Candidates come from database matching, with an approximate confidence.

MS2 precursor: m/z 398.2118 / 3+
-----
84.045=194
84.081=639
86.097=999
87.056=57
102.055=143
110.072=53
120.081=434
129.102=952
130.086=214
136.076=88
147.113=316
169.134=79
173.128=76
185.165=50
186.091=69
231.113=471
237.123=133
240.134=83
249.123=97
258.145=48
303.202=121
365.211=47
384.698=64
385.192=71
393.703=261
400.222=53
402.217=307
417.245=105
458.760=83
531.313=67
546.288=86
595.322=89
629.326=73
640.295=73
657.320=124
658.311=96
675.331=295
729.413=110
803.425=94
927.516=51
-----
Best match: EFIKEENGVK
Conf.: firm, 99%
Calculated monoisotopic mass: 1191.6136 Da; Share of listed intensity explained: 79%; Bond coverage: 7 of 9; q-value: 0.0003; Measured neutral mass: 1191.614 Da; Order not shown by the fragments: E1-F2, G8-V9
Annotation: 86.10 imm L/I; 129.10 y1-H2O; 84.08 imm K-NH3; 120.08 imm F; 147.11 y1; 402.22 y7++; 675.33 y6; 393.70 y7-NH3++; 130.09 y1-NH3; 84.05 imm E-H2O; 102.06 a1; 657.32 y6-H2O; 303.20 y3; 417.25 y4; 249.12 a2; 658.31 y6-NH3; 803.43 y7; 546.29 y5; 240.13 internal-KE-H2O; 458.76 y8++; 629.33 b5-H2O; 87.06 imm N; 400.22 y4-NH3; 258.15 internal-KE

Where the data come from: Source organism: Segatella baroniae B14. Experimental condition: strain: B14; material: cells; medium: M2-B. Digestion of the proteins employed trypsin. These are HCD spectra acquired on Q Exactive HF.